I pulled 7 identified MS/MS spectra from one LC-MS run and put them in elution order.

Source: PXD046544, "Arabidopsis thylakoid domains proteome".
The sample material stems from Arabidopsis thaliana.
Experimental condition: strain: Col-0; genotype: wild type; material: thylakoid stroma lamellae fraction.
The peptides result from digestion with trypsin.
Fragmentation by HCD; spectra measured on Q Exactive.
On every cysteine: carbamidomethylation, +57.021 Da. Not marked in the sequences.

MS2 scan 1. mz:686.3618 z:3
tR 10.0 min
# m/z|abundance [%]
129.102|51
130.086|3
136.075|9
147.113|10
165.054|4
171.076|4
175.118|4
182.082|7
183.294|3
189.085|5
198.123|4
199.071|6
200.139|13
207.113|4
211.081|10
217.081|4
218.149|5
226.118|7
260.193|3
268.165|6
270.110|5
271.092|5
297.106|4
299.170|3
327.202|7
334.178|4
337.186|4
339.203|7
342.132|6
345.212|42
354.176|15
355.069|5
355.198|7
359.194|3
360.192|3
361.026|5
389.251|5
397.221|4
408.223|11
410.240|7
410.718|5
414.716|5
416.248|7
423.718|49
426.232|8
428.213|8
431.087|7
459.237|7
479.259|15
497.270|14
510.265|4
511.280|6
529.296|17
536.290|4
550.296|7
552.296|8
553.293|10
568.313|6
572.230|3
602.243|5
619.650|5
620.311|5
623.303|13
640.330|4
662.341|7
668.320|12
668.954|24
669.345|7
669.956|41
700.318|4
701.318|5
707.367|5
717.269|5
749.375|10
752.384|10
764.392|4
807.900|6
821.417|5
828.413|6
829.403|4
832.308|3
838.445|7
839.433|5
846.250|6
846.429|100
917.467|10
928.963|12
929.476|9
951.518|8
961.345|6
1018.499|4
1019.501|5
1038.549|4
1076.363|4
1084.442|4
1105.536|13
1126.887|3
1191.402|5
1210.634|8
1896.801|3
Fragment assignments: 147.113 -> y1 +K, 389.251 -> y3 +NK, 662.341 -> y6 +GSE, 749.375 -> y7 +S, 846.429 -> y8 +P, 423.718 -> y8²⁺, 917.467 -> y9 +A, 459.237 -> y9²⁺, 1018.499 -> y10 +T, 1105.536 -> y11 +S, 752.384 -> y15²⁺, 928.963 -> y18²⁺ +PQQ, 619.650 -> y18³⁺, 200.139 -> b2 +AK, 838.445 -> b8, 951.518 -> b9 +L, 1038.549 -> b10 +S, 1210.634 -> b12 +TA, 129.102 -> y1-H2O, 130.086 -> y1-NH3, 828.413 -> y8-H2O, 829.403 -> y8-NH3, 414.716 -> y8-H2O²⁺, 807.900 -> y16-NH3²⁺, 408.223 -> b4-NH3, 536.290 -> b5-NH3, 360.192 -> b7-H2O²⁺, 821.417 -> b8-NH3, 410.718 -> b8-H2O²⁺, 354.176 -> internal PQQ, 572.230 -> internal PSGSEN, 1019.501 -> y10+i
Candidate: AKPQQPSTLSTAPSGSENKK with an M+1 precursor
ID confidence: confident, 99%
Other contenders: n/a
Modified residues: none | Theoretical neutral mass: 2055.0596 Da | Bond coverage: 11 of 19 | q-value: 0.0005 | Neutral mass: 2056.064 Da (M+1 peak)

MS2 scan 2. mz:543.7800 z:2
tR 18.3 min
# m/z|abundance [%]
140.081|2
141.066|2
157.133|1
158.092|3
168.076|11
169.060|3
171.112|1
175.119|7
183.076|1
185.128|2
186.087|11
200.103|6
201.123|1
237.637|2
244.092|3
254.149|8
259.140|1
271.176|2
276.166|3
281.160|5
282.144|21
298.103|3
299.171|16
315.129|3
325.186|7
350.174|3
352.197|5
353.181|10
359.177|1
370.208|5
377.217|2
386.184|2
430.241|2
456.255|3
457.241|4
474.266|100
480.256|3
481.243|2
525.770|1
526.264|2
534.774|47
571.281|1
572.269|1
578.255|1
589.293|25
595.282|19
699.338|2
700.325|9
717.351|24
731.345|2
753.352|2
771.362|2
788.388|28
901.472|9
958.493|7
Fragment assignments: 175.119 -> y1 +R, 276.166 -> y2 +T, 377.217 -> y3 +T, 474.266 -> y4 +P, 589.293 -> y5 +D, 717.351 -> y6 +Q, 359.177 -> y6²⁺, 788.388 -> y7 +A, 901.472 -> y8 +L, 958.493 -> y9 +G, 186.087 -> b2 +QG, 299.171 -> b3 +L, 370.208 -> b4 +A, 259.140 -> y2-NH3, 456.255 -> y4-H2O, 457.241 -> y4-NH3, 571.281 -> y5-H2O, 572.269 -> y5-NH3, 699.338 -> y6-H2O, 700.325 -> y6-NH3, 350.174 -> y6-H2O²⁺, 771.362 -> y7-NH3, 386.184 -> y7-NH3²⁺, 168.076 -> b2-H2O, 169.060 -> b2-NH3, 281.160 -> b3-H2O, 282.144 -> b3-NH3, 352.197 -> b4-H2O, 353.181 -> b4-NH3, 480.256 -> b5-H2O, 481.243 -> b5-NH3, 595.282 -> b6-H2O, 158.092 -> a2, 271.176 -> a3, 534.774 -> parent-H2O²⁺, 157.133 -> internal LA-CO, 171.112 -> internal GL, 185.128 -> internal LA, 200.103 -> internal AQ, 244.092 -> internal QD, 315.129 -> internal AQD
Candidate: QGLAQDPTTR
ID confidence: confident, 99%
Other contenders: n/a
Modified residues: none | Theoretical neutral mass: 1085.5465 Da | Bond coverage: 9 of 9 | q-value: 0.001 | Neutral mass: 1085.545 Da | Specificity: one end was not made by the enzyme

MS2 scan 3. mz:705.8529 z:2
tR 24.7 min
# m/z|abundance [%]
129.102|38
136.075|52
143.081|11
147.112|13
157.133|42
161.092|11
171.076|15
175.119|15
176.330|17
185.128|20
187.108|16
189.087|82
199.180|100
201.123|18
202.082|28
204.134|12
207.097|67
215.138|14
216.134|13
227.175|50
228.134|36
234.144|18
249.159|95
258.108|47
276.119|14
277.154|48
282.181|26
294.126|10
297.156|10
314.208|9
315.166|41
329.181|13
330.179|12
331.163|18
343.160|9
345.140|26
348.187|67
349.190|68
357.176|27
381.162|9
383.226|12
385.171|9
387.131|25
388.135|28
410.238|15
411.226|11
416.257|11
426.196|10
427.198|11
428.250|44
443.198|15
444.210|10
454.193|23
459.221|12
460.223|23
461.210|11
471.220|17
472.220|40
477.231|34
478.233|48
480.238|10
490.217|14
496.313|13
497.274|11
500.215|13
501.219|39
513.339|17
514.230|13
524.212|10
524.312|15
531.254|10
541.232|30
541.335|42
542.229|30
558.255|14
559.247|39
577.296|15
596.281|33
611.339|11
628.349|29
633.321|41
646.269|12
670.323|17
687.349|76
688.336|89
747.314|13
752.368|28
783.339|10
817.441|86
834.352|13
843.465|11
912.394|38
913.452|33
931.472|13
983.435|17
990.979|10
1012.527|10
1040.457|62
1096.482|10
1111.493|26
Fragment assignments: 207.097 -> y2 +TS, 294.126 -> y3 +S, 381.162 -> y4 +S, 783.339 -> y8, 227.175 -> b2 +LI, 314.208 -> b3 +S, 428.250 -> b4 +N, 541.335 -> b5 +L, 931.472 -> b9, 189.087 -> y2-H2O, 276.119 -> y3-H2O, 410.238 -> b4-H2O, 411.226 -> b4-NH3, 524.312 -> b5-NH3, 611.339 -> b6-NH3, 913.452 -> b9-H2O, 1012.527 -> b10-H2O, 199.180 -> a2, 513.339 -> a5, 297.156 -> internal ISN-H2O, 315.166 -> internal ISN
Candidate: LISNLSTN[+0.9840]SVSSTS
ID confidence: fairly confident, 90%
Other contenders: n/a
Modified residues: deamidation on N8 | Theoretical neutral mass: 1409.6886 Da | Bond coverage: 9 of 13 | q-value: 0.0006 | Neutral mass: 1409.691 Da

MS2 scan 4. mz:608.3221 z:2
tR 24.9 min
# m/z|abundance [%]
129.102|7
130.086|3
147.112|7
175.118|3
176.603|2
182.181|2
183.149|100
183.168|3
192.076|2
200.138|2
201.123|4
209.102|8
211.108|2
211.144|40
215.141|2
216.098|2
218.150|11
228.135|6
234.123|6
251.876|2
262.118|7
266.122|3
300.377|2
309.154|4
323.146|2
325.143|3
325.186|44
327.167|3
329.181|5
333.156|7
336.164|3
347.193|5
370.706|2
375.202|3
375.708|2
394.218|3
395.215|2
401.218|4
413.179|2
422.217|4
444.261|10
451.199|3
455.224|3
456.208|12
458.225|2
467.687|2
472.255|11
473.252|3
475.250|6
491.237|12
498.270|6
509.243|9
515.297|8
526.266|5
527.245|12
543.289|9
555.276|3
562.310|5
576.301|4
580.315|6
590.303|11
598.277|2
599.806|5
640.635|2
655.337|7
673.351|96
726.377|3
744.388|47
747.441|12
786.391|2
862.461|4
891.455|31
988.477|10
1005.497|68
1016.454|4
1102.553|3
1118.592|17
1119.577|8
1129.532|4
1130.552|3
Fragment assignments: 147.112 -> y1 +K, 218.150 -> y2 +A, 347.193 -> y3 +E, 475.250 -> y4 +Q, 576.301 -> y5 +T, 673.351 -> y6 +P, 744.388 -> y7 +A, 891.455 -> y8 +F, 1005.497 -> y9 +N, 1118.592 -> y10 +L, 211.144 -> b2 +PL, 325.186 -> b3 +N, 472.255 -> b4 +F, 543.289 -> b5 +A, 129.102 -> y1-H2O, 130.086 -> y1-NH3, 200.138 -> y2-H2O, 201.123 -> y2-NH3, 329.181 -> y3-H2O, 458.225 -> y4-NH3, 655.337 -> y6-H2O, 726.377 -> y7-H2O, 988.477 -> y9-NH3, 455.224 -> b4-NH3, 526.266 -> b5-NH3, 183.149 -> a2, 444.261 -> a4, 515.297 -> a5, 599.806 -> parent-NH3²⁺, 228.135 -> internal LN, 234.123 -> internal NF-CO, 262.118 -> internal NF, 309.154 -> internal PTQ-H2O, 327.167 -> internal PTQ, 333.156 -> internal NFA, 375.202 -> internal LNF, 456.208 -> internal PTQE, 527.245 -> internal PTQEA
Candidate: PLNFAPTQEAK
ID confidence: confident, 99%
Other contenders: n/a
Modified residues: none | Theoretical neutral mass: 1214.6295 Da | Bond coverage: 10 of 10 | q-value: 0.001 | Neutral mass: 1214.630 Da | Specificity: one end was not made by the enzyme

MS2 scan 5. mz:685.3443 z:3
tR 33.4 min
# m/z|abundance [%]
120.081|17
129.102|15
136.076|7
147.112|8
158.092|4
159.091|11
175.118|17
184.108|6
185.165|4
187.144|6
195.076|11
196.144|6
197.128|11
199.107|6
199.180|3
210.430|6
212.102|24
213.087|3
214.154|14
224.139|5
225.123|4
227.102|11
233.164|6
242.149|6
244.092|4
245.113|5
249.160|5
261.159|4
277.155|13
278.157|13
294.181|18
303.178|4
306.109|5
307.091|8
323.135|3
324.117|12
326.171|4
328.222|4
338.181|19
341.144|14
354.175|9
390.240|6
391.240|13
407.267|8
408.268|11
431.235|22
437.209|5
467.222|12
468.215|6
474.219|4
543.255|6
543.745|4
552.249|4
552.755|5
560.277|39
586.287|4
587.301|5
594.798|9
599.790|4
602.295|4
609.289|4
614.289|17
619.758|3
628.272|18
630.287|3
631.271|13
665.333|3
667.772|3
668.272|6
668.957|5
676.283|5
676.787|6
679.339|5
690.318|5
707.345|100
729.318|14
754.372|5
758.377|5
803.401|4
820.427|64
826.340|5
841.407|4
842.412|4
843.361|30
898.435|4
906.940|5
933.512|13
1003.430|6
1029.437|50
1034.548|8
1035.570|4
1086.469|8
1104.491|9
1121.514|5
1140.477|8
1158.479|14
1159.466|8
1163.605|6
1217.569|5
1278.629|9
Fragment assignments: 175.118 -> y1 +R, 303.178 -> y2 +Q, 431.235 -> y3 +Q, 560.277 -> y4 +E, 707.345 -> y5 +F, 354.175 -> y5²⁺, 820.427 -> y6 +L, 933.512 -> y7 +I, 1034.548 -> y8 +T, 1163.605 -> y9 +E, 1278.629 -> y10 +N[+0.9840], 842.412 -> y13²⁺ +NYK, 906.940 -> y14²⁺ +E, 242.149 -> b2 +QL, 1121.514 -> b9, 158.092 -> y1-NH3, 543.255 -> y4-NH3, 690.318 -> y5-NH3, 803.401 -> y6-NH3, 898.435 -> y14-NH3²⁺, 224.139 -> b2-H2O, 225.123 -> b2-NH3, 467.222 -> b4-H2O, 630.287 -> b5-H2O, 631.271 -> b5-NH3, 758.377 -> b6-H2O, 437.209 -> b7-H2O²⁺, 1003.430 -> b8-NH3, 1104.491 -> b9-NH3, 552.249 -> b9-H2O²⁺, 1217.569 -> b10-NH3, 609.289 -> b10-NH3²⁺, 665.333 -> b11-H2O²⁺, 214.154 -> a2, 679.339 -> parent-H2O³⁺, 233.164 -> internal LF-CO, 244.092 -> internal EN, 261.159 -> internal LF, 328.222 -> internal TIL, 474.219 -> internal KN[+0.9840]ET, 120.081 -> immonium F, 136.076 -> immonium Y, 552.755 -> b9-H2O²⁺+i
Candidate: QLENYKN[+0.9840]ETILFEQQR
ID confidence: confident, 99%
Other contenders: n/a
Modified residues: deamidation on N7 | Theoretical neutral mass: 2053.0116 Da | Bond coverage: 12 of 15 | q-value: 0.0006 | From protein: ATP synthase subunit b, chloroplastic (atpF, P56759) | Neutral mass: 2053.011 Da

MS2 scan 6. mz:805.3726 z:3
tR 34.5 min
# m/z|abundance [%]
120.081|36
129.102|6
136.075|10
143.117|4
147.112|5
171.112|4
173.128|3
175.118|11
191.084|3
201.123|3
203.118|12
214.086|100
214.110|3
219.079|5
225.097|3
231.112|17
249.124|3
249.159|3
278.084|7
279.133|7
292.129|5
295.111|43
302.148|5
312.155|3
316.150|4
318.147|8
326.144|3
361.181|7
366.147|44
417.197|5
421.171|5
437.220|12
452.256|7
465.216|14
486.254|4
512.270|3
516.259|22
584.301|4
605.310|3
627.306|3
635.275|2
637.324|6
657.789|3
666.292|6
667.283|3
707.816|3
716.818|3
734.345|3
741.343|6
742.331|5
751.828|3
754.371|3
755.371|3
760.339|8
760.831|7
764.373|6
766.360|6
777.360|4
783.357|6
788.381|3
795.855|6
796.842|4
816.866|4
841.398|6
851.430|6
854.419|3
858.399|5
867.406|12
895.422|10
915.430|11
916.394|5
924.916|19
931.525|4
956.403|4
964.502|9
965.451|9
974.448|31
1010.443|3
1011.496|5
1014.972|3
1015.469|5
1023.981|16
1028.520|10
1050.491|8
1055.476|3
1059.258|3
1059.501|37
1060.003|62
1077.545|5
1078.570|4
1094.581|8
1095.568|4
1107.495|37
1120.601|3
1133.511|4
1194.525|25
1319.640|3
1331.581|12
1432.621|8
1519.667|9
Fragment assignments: 175.118 -> y1 +R, 361.181 -> y3 +GE, 637.324 -> y5 +YI, 766.360 -> y6 +E, 895.422 -> y7 +E, 1010.443 -> y8 +D, 1107.495 -> y9 +P, 1194.525 -> y10 +S, 1331.581 -> y11 +H, 666.292 -> y11²⁺, 1432.621 -> y12 +T, 716.818 -> y12²⁺, 1519.667 -> y13 +S, 760.339 -> y13²⁺, 816.866 -> y14²⁺ +L, 867.406 -> y15²⁺ +T, 924.916 -> y16²⁺ +D, 974.448 -> y17²⁺ +V, 1023.981 -> y18²⁺ +V, 1059.501 -> y19²⁺ +A, 295.111 -> b2 +FM[+15.9949], 366.147 -> b3 +A, 465.216 -> b4 +V, 657.789 -> y11-NH3²⁺, 707.816 -> y12-H2O²⁺, 751.828 -> y13-NH3²⁺, 858.399 -> y15-H2O²⁺, 916.394 -> y16-NH3²⁺, 965.451 -> y17-H2O²⁺, 1014.972 -> y18-H2O²⁺, 1015.469 -> y18-NH3²⁺, 1050.491 -> y19-H2O²⁺, 231.112 -> b2-CH4SO, 302.148 -> b3-CH4SO, 437.220 -> a4, 143.117 -> internal AV-CO, 171.112 -> internal AV, 173.128 -> internal LS-CO, 191.084 -> internal M[+15.9949]A-CO, 201.123 -> internal LS, 219.079 -> internal M[+15.9949]A, 225.097 -> internal HS, 316.150 -> internal VDT, 318.147 -> internal M[+15.9949]AV, 326.144 -> internal STH, 417.197 -> internal DTLS, 120.081 -> immonium F, 136.075 -> immonium Y, 1060.003 -> y19²⁺+i
Candidate: FM[+15.9949]AVVDTLSTHSPDEEYIGER with an M+2 precursor
ID confidence: confident, 99%
Other contenders: n/a
Modified residues: oxidation on M2 | Theoretical neutral mass: 2411.0951 Da | Bond coverage: 17 of 20 | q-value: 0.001 | Neutral mass: 2413.096 Da (M+2 peak)

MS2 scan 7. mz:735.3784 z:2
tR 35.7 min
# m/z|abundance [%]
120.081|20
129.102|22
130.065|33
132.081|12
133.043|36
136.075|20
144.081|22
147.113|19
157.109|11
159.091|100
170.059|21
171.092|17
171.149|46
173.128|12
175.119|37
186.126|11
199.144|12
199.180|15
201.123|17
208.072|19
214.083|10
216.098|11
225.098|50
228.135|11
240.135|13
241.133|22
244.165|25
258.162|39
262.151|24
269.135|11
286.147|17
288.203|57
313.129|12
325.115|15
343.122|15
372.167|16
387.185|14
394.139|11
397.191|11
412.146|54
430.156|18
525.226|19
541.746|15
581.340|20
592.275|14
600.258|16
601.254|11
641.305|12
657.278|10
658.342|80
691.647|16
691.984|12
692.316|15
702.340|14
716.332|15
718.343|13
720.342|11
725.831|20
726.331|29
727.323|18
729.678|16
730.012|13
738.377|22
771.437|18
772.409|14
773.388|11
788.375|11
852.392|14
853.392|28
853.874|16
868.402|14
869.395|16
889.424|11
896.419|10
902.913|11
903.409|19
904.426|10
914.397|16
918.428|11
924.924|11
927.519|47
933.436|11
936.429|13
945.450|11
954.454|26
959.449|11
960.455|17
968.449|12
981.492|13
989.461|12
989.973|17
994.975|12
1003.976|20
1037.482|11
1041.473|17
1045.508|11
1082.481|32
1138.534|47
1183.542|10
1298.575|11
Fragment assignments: 147.113 -> y1 +K, 658.342 -> y6, 771.437 -> y7 +I, 927.519 -> y9 +GV, 343.122 -> b3 +[+27.9949]-EGQ, 430.156 -> b4 +S, 600.258 -> b6 +IG, 129.102 -> y1-H2O, 641.305 -> y6-NH3, 325.115 -> b3-H2O, 412.146 -> b4-H2O, 525.226 -> b5-H2O
Candidate: [+27.9949]-EGQSIGVIPEGIDK
ID confidence: fairly confident, 90%
Other contenders: n/a
Modified residues: formylation on the N-terminus | Theoretical neutral mass: 1468.7409 Da | Bond coverage: 7 of 13 | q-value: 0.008 | Neutral mass: 1468.742 Da